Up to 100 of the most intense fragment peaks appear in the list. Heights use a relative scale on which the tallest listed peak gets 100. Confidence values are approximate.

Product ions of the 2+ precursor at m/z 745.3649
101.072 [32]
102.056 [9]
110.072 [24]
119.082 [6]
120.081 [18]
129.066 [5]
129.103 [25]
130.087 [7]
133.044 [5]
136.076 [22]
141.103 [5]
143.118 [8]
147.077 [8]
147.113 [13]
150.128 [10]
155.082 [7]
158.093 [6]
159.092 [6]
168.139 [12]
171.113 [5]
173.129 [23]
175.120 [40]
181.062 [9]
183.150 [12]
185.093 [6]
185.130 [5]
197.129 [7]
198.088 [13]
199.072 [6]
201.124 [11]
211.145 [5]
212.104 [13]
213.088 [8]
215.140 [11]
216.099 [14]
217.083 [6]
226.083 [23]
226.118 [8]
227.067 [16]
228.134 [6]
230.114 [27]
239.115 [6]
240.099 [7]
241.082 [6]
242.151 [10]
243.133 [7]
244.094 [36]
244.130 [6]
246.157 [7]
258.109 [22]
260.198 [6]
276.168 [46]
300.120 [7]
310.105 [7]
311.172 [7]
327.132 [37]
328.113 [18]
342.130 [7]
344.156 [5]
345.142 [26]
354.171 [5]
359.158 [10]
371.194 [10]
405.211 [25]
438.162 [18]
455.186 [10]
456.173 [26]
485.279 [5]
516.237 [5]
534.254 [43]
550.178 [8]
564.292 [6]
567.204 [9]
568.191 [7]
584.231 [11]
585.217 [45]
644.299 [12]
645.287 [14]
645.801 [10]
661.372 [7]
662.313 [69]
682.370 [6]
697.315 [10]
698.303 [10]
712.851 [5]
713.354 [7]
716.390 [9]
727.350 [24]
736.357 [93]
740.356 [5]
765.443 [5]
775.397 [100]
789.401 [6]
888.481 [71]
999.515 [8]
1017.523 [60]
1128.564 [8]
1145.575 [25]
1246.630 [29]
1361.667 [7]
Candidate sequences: {"QDTQELLQEETR": "high"}
Mods: none
Cleavages seen: 11 of 11
Fragment matches: 775.397 -> y6; 736.357 -> parent-H2O^2+; 888.481 -> y7; 662.313 -> y5; 1017.523 -> y8; 276.168 -> y2; 585.217 -> b5-NH3; 534.254 -> y4; 175.120 -> y1; 327.132 -> b3-H2O; 244.094 -> b2; 101.072 -> a1; 1246.630 -> y10; 230.114 -> int TQ; 456.173 -> b4-NH3; 345.142 -> b3; 1145.575 -> y9; 405.211 -> y3; 226.083 -> b2-H2O; 258.109 -> int QE; 328.113 -> b3-NH3; 227.067 -> b2-NH3; 216.099 -> a2; 645.287 -> y5-NH3; 212.104 -> int TQ-H2O; 644.299 -> y5-H2O; 215.140 -> int EL-CO; 584.231 -> b5-H2O; 359.158 -> int TQE; 455.186 -> b4-H2O; 697.315 -> b6-H2O; 242.151 -> int LQ; 698.303 -> b6-NH3; 371.194 -> int QEL; 102.056 -> imm. E; 999.515 -> y8-H2O; 1128.564 -> y9-NH3; 243.133 -> int EL; 240.099 -> int QE-H2O; 1361.667 -> y11; 199.072 -> int DT-H2O; 564.292 -> y9-H2O^2+; 217.083 -> int DT; 158.093 -> y1-NH3; 516.237 -> y4-H2O

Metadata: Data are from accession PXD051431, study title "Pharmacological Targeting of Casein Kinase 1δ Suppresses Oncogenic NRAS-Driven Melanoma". The sample originates from Homo sapiens. Conditions of this sample: strain: SK-MEL-103; material: cells; treatment: bait: FLAG-S-NRAS Q61R; extract: tandem affinity purification (anti-FLAG then S-protein). The digesting enzyme was trypsin. How were the spectra acquired? On Q Exactive, using HCD.